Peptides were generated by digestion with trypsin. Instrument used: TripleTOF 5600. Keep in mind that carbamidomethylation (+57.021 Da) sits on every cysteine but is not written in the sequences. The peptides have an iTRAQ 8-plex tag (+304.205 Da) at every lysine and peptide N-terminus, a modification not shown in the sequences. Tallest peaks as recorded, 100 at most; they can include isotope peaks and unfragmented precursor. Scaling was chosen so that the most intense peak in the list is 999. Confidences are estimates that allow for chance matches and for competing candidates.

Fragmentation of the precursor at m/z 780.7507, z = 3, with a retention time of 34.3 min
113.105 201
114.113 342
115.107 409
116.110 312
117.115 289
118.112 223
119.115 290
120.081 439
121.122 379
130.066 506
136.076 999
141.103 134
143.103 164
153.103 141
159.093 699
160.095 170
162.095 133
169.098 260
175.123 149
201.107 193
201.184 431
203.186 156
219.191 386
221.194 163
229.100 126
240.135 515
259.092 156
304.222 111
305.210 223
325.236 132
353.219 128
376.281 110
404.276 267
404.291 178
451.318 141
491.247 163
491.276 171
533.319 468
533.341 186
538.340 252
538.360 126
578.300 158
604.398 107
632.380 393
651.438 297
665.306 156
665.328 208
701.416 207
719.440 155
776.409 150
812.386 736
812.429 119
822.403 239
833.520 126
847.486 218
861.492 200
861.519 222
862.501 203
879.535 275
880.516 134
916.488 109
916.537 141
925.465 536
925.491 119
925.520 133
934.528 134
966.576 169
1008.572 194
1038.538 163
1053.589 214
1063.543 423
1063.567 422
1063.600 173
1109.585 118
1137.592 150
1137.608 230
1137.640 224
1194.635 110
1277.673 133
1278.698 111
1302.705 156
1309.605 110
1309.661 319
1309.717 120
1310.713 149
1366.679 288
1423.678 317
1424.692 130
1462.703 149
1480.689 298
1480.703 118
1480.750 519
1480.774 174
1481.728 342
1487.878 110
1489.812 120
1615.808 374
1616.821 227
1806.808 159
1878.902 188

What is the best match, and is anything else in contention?
VEVSQSEPAAILFSSGTTGR
Confidence: 99%

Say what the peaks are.
491.247: y5
578.300: y6
665.328: y7
812.386: y8
925.465: y9
1038.538: y10
1109.585: y11
1277.673: y13
404.276: b1
533.319: b2
632.380: b3
847.486: b5
934.528: b6
1063.567: b7
1302.705: b10
701.416: b4-H2O
916.488: b6-H2O
376.281: a1
604.398: a3
240.135: internal-PAA
353.219: internal-PAAI
305.210: cleaved tag
113.105: reporter
114.113: reporter
115.107: reporter
116.110: reporter
117.115: reporter
118.112: reporter
119.115: reporter
121.122: reporter
Probable co-eluting peptide: RAETVFEGDGGGYYAWSSPMLSK, charge 4, m/z 779.89; its peaks: y1 451.318, b6 1008.572, y7 1053.589, b7 1137.608, b8 1194.635, b9 1309.661, b10 1366.679